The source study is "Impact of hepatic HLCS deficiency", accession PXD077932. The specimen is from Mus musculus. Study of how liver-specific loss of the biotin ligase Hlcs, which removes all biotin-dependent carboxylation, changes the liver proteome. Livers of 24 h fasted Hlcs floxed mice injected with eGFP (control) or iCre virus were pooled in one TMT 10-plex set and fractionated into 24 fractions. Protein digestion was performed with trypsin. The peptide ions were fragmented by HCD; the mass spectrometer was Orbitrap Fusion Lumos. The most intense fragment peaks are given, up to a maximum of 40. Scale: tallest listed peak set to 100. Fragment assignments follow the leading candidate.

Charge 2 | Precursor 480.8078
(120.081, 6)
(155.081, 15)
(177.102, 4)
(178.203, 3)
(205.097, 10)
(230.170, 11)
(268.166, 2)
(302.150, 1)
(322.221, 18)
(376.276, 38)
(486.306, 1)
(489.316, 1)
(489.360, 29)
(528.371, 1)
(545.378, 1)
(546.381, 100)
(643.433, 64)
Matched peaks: 376.276 -> y1+ +K(+229.16), 489.360 -> y2+ +L, 546.381 -> y3+ +G, 643.433 -> y4+ +P, 322.221 -> y4++, 205.097 -> b2+ +FG, 528.371 -> y3-H2O+, 177.102 -> a2+, 155.081 -> int(PG), 268.166 -> int(GIP), 120.081 -> imm F, 230.170 -> whole tag
First choice: FGIPGLK(+229.16), probability 0.99
Elemental formula: C44[13C]4H78N9[15N]O10 | Mass error: +0.4 ppm | Intensity explained: 97% | Cleavages seen: 5 of 6 | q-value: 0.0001